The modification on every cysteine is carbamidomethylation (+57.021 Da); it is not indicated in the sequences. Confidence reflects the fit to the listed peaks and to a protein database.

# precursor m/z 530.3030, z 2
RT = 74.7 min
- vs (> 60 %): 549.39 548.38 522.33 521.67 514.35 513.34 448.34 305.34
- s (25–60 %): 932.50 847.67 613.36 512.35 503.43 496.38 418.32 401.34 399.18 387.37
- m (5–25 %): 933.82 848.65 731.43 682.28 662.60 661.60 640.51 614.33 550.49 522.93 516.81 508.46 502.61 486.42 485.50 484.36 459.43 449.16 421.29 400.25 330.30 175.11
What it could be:
  PDWIFLLR, probability 0.99
Elemental formula: C53H78N12O11
Theoretical neutral mass: 1058.5913 Da
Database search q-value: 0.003
Precursor neutral mass: 1058.591 Da
Termini: one end was not made by the enzyme
Ion assignments: 175.11 = y1; 399.18 = b3; 401.34 = y3; 484.36 = a4; 512.35 = b4; 521.67 = precursor-H2O++; 548.38 = y4; 661.60 = y5; 847.67 = y6

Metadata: The biological source of the sample is Mus musculus. Experimental condition: run type: fraction series; material: brain; extract: whole proteome, in-gel tryptic digest; fraction: 3. Enzymatic digestion was performed using trypsin. Spectra were recorded on LTQ Orbitrap using CID fragmentation. Fragments were measured at unit resolution, so match them within 0.5 m/z.